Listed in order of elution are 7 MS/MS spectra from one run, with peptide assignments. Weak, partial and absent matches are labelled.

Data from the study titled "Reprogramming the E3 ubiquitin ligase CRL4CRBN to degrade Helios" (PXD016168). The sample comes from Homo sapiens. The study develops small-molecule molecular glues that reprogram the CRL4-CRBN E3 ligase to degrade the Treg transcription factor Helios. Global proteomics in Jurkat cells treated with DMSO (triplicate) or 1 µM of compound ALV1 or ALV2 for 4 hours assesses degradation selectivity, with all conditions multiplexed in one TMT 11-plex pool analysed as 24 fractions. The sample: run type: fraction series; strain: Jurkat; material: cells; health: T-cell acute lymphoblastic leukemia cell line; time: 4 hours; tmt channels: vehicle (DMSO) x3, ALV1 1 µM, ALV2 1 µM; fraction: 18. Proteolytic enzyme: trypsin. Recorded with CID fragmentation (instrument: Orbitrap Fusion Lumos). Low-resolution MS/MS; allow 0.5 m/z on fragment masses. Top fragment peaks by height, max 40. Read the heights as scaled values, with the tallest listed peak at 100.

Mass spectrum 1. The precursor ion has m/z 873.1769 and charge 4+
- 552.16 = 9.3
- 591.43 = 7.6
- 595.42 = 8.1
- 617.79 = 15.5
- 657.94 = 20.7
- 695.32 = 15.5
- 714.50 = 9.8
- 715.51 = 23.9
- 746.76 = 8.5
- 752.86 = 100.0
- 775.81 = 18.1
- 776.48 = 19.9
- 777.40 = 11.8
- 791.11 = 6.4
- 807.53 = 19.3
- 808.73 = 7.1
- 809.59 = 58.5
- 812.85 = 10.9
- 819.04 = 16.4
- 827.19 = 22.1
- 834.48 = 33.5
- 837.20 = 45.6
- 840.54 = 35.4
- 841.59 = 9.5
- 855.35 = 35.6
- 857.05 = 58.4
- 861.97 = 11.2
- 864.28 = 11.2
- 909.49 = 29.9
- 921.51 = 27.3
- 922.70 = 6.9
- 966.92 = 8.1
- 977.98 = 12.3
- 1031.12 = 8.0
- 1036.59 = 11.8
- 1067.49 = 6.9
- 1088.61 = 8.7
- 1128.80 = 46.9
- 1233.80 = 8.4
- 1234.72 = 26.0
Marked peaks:
- 591.43: y3
- 864.28: y6
- 921.51: y7
- 1036.59: y8
- 1234.72: y10
- 617.79: y10++
- 837.20: y14++
- 1031.12: y18++
- 1088.61: y19++
- 552.16: b6++
- 657.94: b8++
- 715.51: b9++
- 809.59: b11++
- 909.49: b13++
- 977.98: b14++
- 714.50: b16+++
- 1128.80: b17++
- 752.86: b17+++
- 819.04: b19+++
- 857.05: b20+++
- 922.70: y7 M+1
Interpretation: (+229.16)-NNSLSK(+229.16)PDDSTEAHEGDPTN(+0.98)GSGEQSK(+229.16)
Est. probability: 95%
Modifications: a TMT 6/10/11-plex tag on the N-terminus, a TMT 6/10/11-plex tag on K6, deamidation on N20 and a TMT 6/10/11-plex tag on K27; Protein: SAM domain-containing protein SAMSN-1 (SAMSN1, Q9NSI8); Position in protein: 32-58; Species: Homo sapiens

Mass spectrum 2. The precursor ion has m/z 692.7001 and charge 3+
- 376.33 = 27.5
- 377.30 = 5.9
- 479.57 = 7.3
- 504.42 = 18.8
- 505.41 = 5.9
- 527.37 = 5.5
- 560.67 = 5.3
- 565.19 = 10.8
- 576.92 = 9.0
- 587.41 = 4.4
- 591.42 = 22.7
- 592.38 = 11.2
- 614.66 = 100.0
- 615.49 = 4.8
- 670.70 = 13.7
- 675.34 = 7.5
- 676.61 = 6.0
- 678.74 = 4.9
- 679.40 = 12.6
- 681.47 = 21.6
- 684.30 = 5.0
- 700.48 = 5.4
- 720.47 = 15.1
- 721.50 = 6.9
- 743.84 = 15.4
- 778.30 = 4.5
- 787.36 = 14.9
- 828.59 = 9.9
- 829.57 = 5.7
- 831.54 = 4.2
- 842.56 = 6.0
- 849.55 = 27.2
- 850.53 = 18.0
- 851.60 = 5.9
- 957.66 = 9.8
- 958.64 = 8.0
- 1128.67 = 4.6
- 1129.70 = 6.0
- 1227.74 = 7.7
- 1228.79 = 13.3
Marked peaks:
- 376.33: y1
- 504.42: y2
- 591.42: y3
- 720.47: y4
- 849.55: y5
- 560.67: y8++
- 587.41: b3
- 700.48: b4
- 828.59: b6
- 957.66: b7
- 479.57: b7++
- 1128.67: b9
- 565.19: b9++
- 1227.74: b10
- 614.66: b10++
- 743.84: b12++
- 787.36: b13++
- 831.54: y5-H2O
- 377.30: y1 M+1
- 505.41: y2 M+1
- 592.38: y3 M+1
- 721.50: y4 M+1
- 829.57: b6 M+1
- 850.53: y5 M+1
Interpretation: (+229.16)-VEQ(+0.98)LGAEGNVEESQK(+229.16)
Est. probability: 95%
Modifications: a TMT 6/10/11-plex tag on the N-terminus, deamidation on Q3 and a TMT 6/10/11-plex tag on K15; Protein: Putative RNA-binding protein Luc7-like 2 (LUC7L2, Q9Y383); Position in protein: 140-154; Species: Homo sapiens

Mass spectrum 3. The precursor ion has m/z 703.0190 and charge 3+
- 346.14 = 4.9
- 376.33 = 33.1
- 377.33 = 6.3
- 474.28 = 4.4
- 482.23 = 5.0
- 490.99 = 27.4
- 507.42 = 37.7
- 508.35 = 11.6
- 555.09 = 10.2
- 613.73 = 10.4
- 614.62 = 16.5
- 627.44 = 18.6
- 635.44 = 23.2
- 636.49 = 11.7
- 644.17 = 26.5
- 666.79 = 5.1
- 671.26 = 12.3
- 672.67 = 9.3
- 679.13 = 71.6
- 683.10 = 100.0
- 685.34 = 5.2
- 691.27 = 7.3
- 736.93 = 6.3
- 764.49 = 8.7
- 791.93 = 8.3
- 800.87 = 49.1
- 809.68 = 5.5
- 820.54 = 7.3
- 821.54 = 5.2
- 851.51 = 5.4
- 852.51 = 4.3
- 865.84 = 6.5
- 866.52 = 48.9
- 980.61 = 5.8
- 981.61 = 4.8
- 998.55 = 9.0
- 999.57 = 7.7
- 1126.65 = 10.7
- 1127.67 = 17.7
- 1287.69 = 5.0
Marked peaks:
- 376.33: y1
- 507.42: y2
- 820.54: y5
- 764.49: b4
- 851.51: b5
- 998.55: b6
- 1126.65: b7
- 644.17: b8++
- 672.67: b9++
- 800.87: b11++
- 865.84: b12++
- 490.99: y6++ or b6-H2O++
- 555.09: y7++ or b7-H2O++
- 635.44: y3 or b3
- 377.33: y1 M+1
- 508.35: y2 M+1
Interpretation: (+229.16)-LEYESFQC(+57.02)GQQMK(+229.16) via the M+1 peak
Est. probability: 85%
Not ruled out: (+229.16)-LEYESFQ(+0.98)C(+57.02)GQQMK(+229.16) (confidence 10%)
Modifications: a TMT 6/10/11-plex tag on the N-terminus, carbamidomethylation on C8 and a TMT 6/10/11-plex tag on K13; Protein: Protein GOLM2 (GOLM2, Q6P4E1); Position in protein: 158-170; Species: Homo sapiens

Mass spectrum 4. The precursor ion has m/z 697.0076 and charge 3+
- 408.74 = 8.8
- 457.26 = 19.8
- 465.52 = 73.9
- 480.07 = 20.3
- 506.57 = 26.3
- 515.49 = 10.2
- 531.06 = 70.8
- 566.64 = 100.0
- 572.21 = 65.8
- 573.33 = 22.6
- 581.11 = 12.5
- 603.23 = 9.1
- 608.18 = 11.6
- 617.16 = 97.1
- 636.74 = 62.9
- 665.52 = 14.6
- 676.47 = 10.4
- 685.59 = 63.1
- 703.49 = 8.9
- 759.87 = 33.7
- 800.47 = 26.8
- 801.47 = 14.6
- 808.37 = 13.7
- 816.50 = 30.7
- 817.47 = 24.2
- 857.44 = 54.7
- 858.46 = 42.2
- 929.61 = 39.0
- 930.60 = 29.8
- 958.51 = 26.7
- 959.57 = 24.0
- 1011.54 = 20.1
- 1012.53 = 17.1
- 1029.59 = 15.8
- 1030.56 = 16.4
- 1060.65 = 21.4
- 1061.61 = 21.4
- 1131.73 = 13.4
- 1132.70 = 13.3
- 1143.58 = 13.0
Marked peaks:
- 457.26: y4
- 572.21: y5
- 800.47: y7
- 857.44: y8
- 958.51: y9
- 480.07: y9++
- 1029.59: y10
- 515.49: y10++
- 581.11: y11++
- 816.50: b5
- 465.52: b6++
- 1060.65: b7
- 1131.73: b8
- 566.64: b8++
- 617.16: b9++
- 759.87: b12++
- 1011.54: y10-H2O
- 1143.58: y11-NH3
- 685.59: y6 or y13-H2O++
- 929.61: b6 or b15++
- 801.47: y7 M+1
Interpretation: (+229.16)-EITENLMATGDLDQD(-18.01)GR
Est. probability: 50%
Not ruled out: (+229.16)-EITENLMATGDLD(-18.01)QDGR (confidence 35%)
Protein: Plastin-2 (LCP1, P13796); Position in protein: 52-68; Species: Homo sapiens

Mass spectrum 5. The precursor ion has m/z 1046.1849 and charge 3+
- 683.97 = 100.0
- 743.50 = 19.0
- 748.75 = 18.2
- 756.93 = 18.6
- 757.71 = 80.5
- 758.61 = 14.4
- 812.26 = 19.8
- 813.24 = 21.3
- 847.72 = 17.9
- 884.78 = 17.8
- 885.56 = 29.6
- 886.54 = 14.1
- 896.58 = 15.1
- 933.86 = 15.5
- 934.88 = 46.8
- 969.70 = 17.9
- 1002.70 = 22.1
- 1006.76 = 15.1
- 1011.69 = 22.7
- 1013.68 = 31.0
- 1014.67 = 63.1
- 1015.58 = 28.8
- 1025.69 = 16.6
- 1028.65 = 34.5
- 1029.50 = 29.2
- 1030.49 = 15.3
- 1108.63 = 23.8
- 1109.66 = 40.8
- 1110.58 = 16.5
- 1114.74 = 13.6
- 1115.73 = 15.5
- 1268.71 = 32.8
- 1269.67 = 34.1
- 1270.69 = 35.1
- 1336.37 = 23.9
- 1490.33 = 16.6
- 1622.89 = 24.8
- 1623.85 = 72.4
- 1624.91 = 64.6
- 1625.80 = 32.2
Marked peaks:
- 1011.69: y11
- 1108.63: y12
- 1268.71: y13
- 1622.89: y17
- 812.26: y17++
- 885.56: y18++
- 1013.68: b7
- 1114.74: b8
- 756.93: b11++
Interpretation: (+229.16)-HVVFTAETHNFPTGVC(+57.02)PFSGATTGTGGR via the M+2 peak
Est. probability: 90%
Modifications: a TMT 6/10/11-plex tag on the N-terminus and carbamidomethylation on C16; Protein: Phosphoribosylformylglycinamidine synthase (PFAS, O15067); Position in protein: 303-330; Species: Homo sapiens

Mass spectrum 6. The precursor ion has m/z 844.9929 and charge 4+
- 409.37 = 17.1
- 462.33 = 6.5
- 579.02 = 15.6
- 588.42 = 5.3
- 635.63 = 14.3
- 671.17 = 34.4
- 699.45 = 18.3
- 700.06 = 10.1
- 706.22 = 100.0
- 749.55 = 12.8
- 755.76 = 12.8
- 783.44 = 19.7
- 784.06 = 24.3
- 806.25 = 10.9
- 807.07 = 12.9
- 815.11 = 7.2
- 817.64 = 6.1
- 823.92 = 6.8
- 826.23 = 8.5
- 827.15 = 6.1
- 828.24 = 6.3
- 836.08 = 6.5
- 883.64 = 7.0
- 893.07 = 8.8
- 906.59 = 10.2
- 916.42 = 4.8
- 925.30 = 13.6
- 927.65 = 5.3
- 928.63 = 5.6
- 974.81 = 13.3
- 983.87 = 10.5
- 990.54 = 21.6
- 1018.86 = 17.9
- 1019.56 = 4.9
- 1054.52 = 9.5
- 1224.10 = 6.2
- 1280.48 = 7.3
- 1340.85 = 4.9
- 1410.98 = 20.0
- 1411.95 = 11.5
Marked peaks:
- 588.42: y6
- 1410.98: y12
- 706.22: y12++
- 755.76: y13++
- 806.25: y14++
- 1018.86: y19++
- 1054.52: y20++
- 1224.10: y23++
- 1280.48: y24++
- 817.64: b3
- 409.37: b3++
- 579.02: b6++
- 635.63: b7++
- 1340.85: b8
- 671.17: b8++
- 699.45: b9++
- 783.44: b11++
- 883.64: b13++
- 983.87: b15++
- 927.65: y7-H2O
- 928.63: y7-NH3
- 974.81: b15-H2O++
- 990.54: y18++ or b23-H2O+++
- 1411.95: y12 M+1
Interpretation: (+229.16)-K(+229.16)DDLPELAGPALSTVPPASLK(+229.16)PTASGR via the M+1 peak
Est. probability: 99%
Modifications: a TMT 6/10/11-plex tag on the N-terminus, a TMT 6/10/11-plex tag on K1 and a TMT 6/10/11-plex tag on K21; Protein: SNF-related serine/threonine-protein kinase (SNRK, Q9NRH2); Position in protein: 413-439; Species: Homo sapiens

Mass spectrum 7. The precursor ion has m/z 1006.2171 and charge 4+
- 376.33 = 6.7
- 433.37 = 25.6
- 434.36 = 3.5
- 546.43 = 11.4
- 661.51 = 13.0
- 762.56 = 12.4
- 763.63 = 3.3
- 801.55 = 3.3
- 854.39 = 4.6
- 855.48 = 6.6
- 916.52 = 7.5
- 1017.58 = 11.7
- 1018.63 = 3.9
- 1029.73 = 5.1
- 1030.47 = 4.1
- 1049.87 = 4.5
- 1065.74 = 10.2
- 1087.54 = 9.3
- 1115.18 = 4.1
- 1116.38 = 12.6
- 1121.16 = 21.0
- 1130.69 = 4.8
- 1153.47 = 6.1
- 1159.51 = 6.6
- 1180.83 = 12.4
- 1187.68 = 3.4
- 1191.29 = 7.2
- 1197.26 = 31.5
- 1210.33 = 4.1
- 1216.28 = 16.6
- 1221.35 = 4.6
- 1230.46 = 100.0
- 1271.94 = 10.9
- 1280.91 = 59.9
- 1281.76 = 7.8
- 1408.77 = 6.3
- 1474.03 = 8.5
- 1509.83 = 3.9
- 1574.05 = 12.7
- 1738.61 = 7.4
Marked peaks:
- 376.33: y1
- 433.37: y2
- 546.43: y3
- 661.51: y4
- 762.56: y5
- 1121.16: y19++
- 855.48: b7
- 1065.74: b19++
- 1116.38: b20++
- 1180.83: b21++
- 1230.46: b22++
- 1280.91: b23++
- 1474.03: b27++
- 1574.05: b29++
- 1738.61: b32++
- 1197.26: b33+++
- 1216.28: y33-H2O+++ or y33-NH3+++
- 434.36: y2 M+1
- 763.63: y5 M+1
Interpretation: (+229.16)-GADHSSAPPADGDDEEMM(+15.99)ATEVTPSAMAELTDLGK(+229.16) via the M+1 peak
Est. probability: 45%
Not ruled out: (+229.16)-GADHSSAPPADGDDEEM(+15.99)MATEVTPSAMAELTDLGK(+229.16) via the M+1 peak (confidence 40%)
Protein: Exportin-5 (XPO5, Q9HAV4); Position in protein: 982-1016; Species: Homo sapiens